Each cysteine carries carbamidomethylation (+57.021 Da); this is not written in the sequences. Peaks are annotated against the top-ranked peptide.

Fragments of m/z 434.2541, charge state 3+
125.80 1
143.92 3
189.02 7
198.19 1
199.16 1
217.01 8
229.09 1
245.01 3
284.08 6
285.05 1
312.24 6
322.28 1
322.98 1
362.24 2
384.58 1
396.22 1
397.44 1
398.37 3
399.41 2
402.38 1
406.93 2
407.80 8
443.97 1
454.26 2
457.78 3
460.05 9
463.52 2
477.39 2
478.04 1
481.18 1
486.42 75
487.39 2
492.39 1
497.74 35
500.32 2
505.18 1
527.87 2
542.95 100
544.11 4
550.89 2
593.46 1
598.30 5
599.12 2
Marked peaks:
* 189.02 = a2
* 217.01 = b2
* 312.24 = b3-H2O
* 486.42 = y10(2+)
* 542.95 = y11(2+)
Peptide: DTLGATVKKSAPL 0.99
Molecular formula: C57H101N15O19
Mass error: +0.5 ppm
Intensity explained: 62%
Backbone bonds with an ion: 2 of 12
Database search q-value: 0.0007
Protein match: Glutamate synthase [NADH] (glt1, Q9C102)
Taxon: Schizosaccharomyces pombe
Observed mass: 1299.740 Da
Residues the ladder does not order: D1-T2, G4-L13

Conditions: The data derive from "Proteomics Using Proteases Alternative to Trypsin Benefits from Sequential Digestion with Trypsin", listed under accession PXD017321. The specimen is from Schizosaccharomyces pombe OY26. Recorded for this sample: strain: oy26; material: whole cell lysate; extract: in-gel digest with AspN. The enzyme used for digestion was Asp-N. Instrument used: LTQ Orbitrap Elite. Fragmentation used: CID. Fragments were measured at unit resolution, so match them within 0.5 m/z.